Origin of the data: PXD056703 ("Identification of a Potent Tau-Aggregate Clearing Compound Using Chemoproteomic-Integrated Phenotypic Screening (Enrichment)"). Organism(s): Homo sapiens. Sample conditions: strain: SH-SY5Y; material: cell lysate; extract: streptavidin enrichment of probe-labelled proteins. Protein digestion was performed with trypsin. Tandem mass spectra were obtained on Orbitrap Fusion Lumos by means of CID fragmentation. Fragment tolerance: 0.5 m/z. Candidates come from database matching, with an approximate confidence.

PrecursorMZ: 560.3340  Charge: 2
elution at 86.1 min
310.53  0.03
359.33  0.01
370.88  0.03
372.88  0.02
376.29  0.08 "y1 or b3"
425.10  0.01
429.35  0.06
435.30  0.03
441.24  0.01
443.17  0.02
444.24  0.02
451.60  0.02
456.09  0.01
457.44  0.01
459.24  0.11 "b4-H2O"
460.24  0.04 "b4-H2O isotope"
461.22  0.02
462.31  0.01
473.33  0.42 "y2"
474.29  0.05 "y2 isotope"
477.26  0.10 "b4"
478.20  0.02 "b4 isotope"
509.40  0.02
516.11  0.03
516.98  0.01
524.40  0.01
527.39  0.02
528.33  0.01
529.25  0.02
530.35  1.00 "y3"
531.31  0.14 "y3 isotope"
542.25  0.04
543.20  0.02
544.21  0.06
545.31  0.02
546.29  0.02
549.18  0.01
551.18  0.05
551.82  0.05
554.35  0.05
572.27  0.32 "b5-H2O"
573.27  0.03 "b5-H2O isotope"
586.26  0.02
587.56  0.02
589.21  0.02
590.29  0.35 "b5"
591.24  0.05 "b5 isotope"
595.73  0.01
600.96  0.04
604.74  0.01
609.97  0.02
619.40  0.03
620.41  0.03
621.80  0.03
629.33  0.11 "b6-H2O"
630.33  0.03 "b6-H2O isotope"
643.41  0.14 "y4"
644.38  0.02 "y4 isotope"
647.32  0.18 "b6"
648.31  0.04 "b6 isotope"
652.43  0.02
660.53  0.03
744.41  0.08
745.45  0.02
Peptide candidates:
* FDITIGPK[TMT6plex] [0.99]
Mods: a TMT 6/10/11-plex tag on K8 | Theoretical neutral mass: 1118.6539 Da | Precursor mass error: -0.4 ppm | Explained intensity: 74% | Backbone bonds with an ion: 3 of 7 | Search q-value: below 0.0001 | Protein: AP-3 complex subunit mu-1 (AP3M1, Q9Y2T2) | Location: 291-298 | Observed mass: 1118.653 Da